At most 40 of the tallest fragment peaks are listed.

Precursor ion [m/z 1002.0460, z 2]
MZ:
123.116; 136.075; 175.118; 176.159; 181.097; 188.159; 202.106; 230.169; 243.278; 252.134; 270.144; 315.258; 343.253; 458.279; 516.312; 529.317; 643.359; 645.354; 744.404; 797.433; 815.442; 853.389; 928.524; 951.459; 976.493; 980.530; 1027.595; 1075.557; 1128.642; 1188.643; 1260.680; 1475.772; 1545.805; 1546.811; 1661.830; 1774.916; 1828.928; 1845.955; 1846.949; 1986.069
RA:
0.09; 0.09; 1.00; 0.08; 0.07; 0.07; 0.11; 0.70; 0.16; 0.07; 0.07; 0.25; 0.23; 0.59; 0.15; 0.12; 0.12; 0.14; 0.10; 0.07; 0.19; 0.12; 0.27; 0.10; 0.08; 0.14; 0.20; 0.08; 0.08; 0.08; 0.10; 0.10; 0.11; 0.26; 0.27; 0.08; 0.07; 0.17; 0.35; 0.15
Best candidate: (+229.16)-IDANTALVTTEEILDR - 99%
Calculated monoisotopic mass: 2002.0785 Da
Precursor error: -0.5 ppm
Cleavages seen: 12 of 15
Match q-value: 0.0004
Order not shown by the fragments: T10-E11, I13-D15
Matched peaks: 175.118: y1 | 230.169: tag ion | 315.258: a1 | 343.253: b1 | 458.279: b2 | 516.312: y4 | 529.317: b3 | 643.359: b4 | 645.354: y5 | 744.404: b5 | 797.433: b6-H2O | 815.442: b6 | 928.524: b7 | 976.493: y8 | 1027.595: b8 | 1075.557: y9 | 1128.642: b9 | 1188.643: y10 | 1545.805: y14

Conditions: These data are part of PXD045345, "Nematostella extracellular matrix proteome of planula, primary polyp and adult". Taxon: Nematostella vectensis. Experimental condition: material: decellularized mesoglea (extracellular matrix). Peptides were produced with trypsin as the protease. The instrument used was Q Exactive.